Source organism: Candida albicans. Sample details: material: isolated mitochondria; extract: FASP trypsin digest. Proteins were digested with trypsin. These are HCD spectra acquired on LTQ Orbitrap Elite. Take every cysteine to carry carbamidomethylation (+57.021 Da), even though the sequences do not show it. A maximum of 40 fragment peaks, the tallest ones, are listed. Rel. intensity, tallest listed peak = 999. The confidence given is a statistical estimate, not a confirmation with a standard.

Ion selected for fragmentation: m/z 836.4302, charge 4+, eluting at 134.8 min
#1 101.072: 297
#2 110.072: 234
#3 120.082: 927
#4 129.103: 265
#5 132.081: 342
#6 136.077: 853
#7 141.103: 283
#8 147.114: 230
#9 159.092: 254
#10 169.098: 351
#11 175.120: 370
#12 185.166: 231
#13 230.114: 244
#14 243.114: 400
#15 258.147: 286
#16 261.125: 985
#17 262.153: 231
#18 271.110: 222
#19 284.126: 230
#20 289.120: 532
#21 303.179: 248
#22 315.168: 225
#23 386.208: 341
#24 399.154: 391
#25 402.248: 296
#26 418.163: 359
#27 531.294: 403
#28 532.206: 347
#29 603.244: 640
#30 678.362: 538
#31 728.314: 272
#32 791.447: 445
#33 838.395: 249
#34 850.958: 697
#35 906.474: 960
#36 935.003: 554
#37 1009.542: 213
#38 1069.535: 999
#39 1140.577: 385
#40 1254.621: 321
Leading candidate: SVQAVYVPADDLTDPAPATTFAHLDATTVLSR
Reliability: 60%
Observed mass: 3341.692 Da
Explained peaks: {"immonium F": 120.082, "immonium Y": 136.077, "y_16^2": 850.958, "y_18^2": 935.003, "internal PADD": 399.154, "y_1": 175.120, "b_2-H2O": 169.098, "b_4": 386.208, "immonium Q": 101.072, "immonium H": 110.072, "y_2": 262.153, "internal PAD": 284.126, "b_3": 315.168}